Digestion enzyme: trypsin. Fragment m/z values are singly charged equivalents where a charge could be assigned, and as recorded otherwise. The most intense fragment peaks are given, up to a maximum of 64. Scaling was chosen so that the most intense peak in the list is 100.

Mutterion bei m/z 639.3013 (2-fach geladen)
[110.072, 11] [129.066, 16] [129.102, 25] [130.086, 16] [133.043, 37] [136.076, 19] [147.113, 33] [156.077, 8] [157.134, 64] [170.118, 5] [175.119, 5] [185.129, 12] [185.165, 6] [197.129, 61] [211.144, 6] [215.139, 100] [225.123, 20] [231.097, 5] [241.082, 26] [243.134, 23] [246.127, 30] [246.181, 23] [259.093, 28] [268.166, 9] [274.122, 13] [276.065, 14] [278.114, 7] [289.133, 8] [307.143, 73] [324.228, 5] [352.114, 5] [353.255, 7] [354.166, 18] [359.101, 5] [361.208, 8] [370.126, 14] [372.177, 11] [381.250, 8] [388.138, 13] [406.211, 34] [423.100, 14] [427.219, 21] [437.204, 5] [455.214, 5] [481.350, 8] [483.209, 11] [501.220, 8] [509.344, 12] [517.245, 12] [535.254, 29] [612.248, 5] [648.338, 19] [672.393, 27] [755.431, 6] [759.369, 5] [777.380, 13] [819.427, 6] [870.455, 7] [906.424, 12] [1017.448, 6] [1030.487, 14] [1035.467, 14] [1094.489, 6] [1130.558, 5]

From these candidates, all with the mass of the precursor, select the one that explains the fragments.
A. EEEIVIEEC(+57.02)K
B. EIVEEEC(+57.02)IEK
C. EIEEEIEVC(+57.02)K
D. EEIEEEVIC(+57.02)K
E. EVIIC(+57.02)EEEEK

C.

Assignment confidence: 0.99
Annotation: {"129.102": "y1-H2O", "130.086": "y1-NH3", "133.043": "immonium C(cam)", "147.113": "y1", "215.139": "a2", "225.123": "b2-H2O", "231.097": "internal EE-CO", "241.082": "internal EE-H2O", "243.134": "b2", "259.093": "internal EE", "289.133": "y2-H2O", "307.143": "y2", "354.166": "b3-H2O", "370.126": "internal EEE-H2O", "372.177": "b3", "388.138": "internal EEE", "406.211": "y3", "483.209": "b4-H2O", "501.220": "b4", "517.245": "y4-H2O", "535.254": "y4", "612.248": "b5-H2O", "648.338": "y5", "759.369": "y6-H2O", "777.380": "y6", "906.424": "y7", "1017.448": "y8-H2O", "1035.467": "y8"}